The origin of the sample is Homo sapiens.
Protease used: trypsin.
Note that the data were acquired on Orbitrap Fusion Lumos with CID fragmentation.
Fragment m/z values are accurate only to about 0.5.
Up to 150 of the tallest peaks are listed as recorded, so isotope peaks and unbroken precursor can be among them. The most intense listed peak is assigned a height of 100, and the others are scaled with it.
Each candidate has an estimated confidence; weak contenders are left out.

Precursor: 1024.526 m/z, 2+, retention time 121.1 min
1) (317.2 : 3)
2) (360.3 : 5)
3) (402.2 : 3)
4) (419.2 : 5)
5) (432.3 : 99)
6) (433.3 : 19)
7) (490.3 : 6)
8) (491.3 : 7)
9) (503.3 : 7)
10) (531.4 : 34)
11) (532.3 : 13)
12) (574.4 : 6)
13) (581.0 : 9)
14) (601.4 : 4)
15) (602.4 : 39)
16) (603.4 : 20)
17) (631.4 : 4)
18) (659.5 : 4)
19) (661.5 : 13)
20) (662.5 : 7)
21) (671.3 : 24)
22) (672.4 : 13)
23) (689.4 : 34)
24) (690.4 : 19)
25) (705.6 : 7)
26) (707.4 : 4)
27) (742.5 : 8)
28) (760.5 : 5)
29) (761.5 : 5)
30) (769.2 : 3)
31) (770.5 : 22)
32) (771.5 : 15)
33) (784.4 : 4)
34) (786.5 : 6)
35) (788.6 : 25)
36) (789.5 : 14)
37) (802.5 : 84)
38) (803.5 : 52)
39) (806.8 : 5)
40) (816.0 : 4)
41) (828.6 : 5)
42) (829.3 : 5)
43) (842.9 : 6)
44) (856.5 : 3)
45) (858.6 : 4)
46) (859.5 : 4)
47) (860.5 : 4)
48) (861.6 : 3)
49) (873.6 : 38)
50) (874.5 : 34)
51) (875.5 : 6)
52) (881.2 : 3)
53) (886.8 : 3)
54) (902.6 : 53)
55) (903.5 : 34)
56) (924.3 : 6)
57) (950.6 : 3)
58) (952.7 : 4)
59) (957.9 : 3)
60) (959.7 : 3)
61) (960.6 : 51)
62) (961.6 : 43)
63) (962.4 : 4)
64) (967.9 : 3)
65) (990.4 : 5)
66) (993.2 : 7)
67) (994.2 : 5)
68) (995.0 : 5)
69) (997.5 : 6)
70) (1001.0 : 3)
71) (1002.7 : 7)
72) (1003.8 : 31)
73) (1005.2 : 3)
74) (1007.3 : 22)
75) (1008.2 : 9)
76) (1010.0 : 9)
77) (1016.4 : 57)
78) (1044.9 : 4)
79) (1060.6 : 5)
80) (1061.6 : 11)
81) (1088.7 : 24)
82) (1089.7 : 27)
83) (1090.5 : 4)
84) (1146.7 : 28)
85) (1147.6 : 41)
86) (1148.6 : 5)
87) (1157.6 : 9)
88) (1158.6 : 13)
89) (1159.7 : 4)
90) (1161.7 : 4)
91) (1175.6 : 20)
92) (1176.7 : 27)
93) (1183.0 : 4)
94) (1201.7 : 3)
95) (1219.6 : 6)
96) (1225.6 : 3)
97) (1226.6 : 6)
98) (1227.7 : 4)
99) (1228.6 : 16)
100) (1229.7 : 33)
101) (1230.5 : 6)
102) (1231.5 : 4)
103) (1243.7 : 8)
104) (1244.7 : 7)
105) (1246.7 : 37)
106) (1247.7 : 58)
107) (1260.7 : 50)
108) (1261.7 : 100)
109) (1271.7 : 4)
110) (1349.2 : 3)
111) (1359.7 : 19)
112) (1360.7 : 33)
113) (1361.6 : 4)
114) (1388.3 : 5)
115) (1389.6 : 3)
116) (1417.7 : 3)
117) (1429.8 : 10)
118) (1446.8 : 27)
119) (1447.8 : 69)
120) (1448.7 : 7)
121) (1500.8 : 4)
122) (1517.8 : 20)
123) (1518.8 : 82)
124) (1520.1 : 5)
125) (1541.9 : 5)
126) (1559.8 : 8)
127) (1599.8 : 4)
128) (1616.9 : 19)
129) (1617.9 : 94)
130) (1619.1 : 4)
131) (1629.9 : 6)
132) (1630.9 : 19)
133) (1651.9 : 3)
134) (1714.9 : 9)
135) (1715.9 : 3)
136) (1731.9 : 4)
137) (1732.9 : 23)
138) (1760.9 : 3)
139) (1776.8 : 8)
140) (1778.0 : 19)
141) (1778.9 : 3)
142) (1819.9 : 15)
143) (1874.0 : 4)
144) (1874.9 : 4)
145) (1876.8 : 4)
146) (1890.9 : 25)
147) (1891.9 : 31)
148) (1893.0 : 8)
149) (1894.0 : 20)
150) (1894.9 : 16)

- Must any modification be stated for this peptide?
  Yep: a TMT 6/10/11-plex tag on the N-terminus.

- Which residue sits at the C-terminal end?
  Arginine, i.e. R.

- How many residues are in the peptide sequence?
  17 residues in total.

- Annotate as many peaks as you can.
  419.2 y3, 490.3 y4, 802.5 y7, 873.6 y8, 960.6 y9, 1146.7 y10, 1260.7 y11, 1359.7 y12, 1446.8 y13, 1517.8 y14, 1616.9 y15, 1731.9 y16, 317.2 b1, 432.3 b2, 531.4 b3, 602.4 b4, 689.4 b5, 788.6 b6, 902.6 b7, 1088.7 b8, 1175.6 b9, 1246.7 b10, 1629.9 b14, 1874.0 b16, 601.4 y5-NH3, 856.5 y8-NH3, 1243.7 y11-NH3, 1429.8 y13-NH3, 1500.8 y14-NH3, 1599.8 y15-NH3, 1714.9 y16-NH3, 671.3 b5-H2O, 770.5 b6-H2O, 1157.6 b9-H2O, 1158.6 b9-NH3, 1228.6 b10-H2O, 1229.7 b10-NH3, 1541.9 b13-NH3, 503.3 a3, 574.4 a4, 661.5 a5, 760.5 a6, 433.3 b2 isotope, 532.3 b3 isotope, 603.4 b4 isotope, 672.4 b5-H2O isotope, 690.4 b5 isotope, 789.5 b6 isotope, 803.5 y7 isotope, 903.5 b7 isotope, 1159.7 b9-NH3 isotope, 1230.5 b10-NH3 isotope, 1244.7 y11-NH3 isotope, 1715.9 y16-NH3 isotope, 1874.9 b16 isotope

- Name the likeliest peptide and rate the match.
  {"[TMT6plex]-SDVASVNWSAPSQAFPR": 0.99}

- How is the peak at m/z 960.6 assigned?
  At m/z 960.6 the ion is y9, which denotes the last 9 residues (SAPSQAFPR), charge 1+.

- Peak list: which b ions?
  b1, b2, b3, b4, b5, b6, b7, b8, b9, b10, b14 and b16.

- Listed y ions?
  y3, y4, y7, y8, y9, y10, y11, y12, y13, y14, y15 and y16.